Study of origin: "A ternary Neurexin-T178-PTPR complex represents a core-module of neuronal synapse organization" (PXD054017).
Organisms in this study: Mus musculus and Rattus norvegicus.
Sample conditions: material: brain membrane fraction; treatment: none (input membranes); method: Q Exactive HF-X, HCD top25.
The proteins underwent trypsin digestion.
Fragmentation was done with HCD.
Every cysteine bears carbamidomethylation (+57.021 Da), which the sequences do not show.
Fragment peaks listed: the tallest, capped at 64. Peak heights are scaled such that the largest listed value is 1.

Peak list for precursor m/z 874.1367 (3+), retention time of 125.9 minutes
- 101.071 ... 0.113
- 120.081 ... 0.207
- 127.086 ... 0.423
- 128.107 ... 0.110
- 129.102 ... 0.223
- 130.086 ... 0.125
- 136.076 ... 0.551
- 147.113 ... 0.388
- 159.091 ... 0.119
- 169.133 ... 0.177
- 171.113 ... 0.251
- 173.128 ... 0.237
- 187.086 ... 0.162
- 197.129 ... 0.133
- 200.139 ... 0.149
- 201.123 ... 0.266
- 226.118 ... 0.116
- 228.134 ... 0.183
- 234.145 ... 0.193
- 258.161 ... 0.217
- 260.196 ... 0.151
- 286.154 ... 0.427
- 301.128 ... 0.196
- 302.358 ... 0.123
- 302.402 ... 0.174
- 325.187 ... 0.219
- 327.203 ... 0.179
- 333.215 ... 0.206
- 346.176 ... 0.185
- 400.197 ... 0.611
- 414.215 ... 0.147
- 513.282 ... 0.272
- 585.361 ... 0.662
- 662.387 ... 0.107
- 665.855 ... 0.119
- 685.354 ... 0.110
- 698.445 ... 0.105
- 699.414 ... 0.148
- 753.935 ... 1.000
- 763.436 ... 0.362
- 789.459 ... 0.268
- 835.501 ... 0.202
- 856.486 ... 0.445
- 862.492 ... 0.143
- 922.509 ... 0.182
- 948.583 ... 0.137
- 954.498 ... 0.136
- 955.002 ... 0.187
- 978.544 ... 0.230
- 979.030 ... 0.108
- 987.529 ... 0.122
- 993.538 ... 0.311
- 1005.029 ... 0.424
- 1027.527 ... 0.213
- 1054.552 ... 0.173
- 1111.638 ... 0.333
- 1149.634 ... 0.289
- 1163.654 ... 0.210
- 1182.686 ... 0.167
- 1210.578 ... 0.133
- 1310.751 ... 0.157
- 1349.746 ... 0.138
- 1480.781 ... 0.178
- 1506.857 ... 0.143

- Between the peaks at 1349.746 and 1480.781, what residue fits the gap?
  The match is methionine (M): gap 131.035, residue mass 131.040.

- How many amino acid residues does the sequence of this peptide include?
  Its length is 24 residues.

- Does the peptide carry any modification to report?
  No modifications to list.

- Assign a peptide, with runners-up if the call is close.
  VWNLVTGQEIMSLGVHPNNVVSVK (99%)

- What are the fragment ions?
  147.113 -> y1 +K; 333.215 -> y3 +SV; 856.486 -> y8; 993.538 -> y9 +H; 1149.634 -> y11 +GV; 1349.746 -> y13 +SL; 1480.781 -> y14 +M; 954.498 -> y18++; 1005.029 -> y19++ +T; 1054.552 -> y20++ +V; 286.154 -> b2 +VW; 400.197 -> b3 +N; 513.282 -> b4 +L; 1027.527 -> b9; 129.102 -> y1-H2O; 130.086 -> y1-NH3; 258.161 -> a2; 327.203 -> internal NLV; 414.215 -> internal WNL; 101.071 -> immonium Q; 159.091 -> immonium W; 955.002 -> y18++ M+1
Further peaks fit a co-eluting peptide: GLAPVQAYLHIPDIIK, 2+, precursor 874.51. Ions: 171.113 -> b2; 260.196 -> y2; 585.361 -> y5; 698.445 -> y6; 835.501 -> y7; 948.583 -> y8; 1111.638 -> y9; 1163.654 -> b11; 1182.686 -> y10; 1310.751 -> y11; 1506.857 -> y13